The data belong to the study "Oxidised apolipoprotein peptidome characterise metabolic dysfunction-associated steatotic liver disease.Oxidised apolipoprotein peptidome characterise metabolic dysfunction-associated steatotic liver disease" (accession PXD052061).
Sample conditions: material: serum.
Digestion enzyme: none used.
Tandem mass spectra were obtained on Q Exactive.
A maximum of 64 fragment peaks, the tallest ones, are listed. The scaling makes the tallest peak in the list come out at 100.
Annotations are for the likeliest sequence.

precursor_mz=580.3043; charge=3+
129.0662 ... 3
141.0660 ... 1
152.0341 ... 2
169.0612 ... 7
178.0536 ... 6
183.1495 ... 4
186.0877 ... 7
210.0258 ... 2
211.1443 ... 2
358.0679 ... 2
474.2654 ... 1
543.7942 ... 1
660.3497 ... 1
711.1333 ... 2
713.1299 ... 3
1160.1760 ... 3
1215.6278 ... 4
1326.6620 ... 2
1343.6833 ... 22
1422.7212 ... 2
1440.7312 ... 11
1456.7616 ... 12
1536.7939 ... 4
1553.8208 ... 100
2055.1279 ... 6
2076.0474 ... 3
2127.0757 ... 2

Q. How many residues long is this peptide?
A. It contains 15 residues.

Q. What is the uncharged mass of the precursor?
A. 1737.891 Da [(m/z − 1.00728) × 3].

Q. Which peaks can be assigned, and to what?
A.
y13: 1553.8208
y11: 1343.6833
y12: 1456.7616
b2: 186.0877
b2-NH3: 169.0612
internal PL-CO: 183.1495
y13-NH3: 1536.7939
y10: 1215.6278
y11-NH3: 1326.6620
internal PL: 211.1443
y9^2: 543.7942
y4: 474.2654
y5: 660.3497

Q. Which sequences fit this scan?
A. GQPLQERAQAWGERL
Match confidence: 0.99

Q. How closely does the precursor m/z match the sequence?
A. Theoretical m/z 580.3043; mass error 0.0 ppm.

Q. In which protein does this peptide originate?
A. Apolipoprotein E (APOE, P02649), residues 218 to 232.

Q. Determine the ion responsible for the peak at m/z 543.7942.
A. The ion y9^2 accounts for m/z 543.7942: the last 9 residues (RAQAWGERL), charge 2+.

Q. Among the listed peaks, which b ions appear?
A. b2.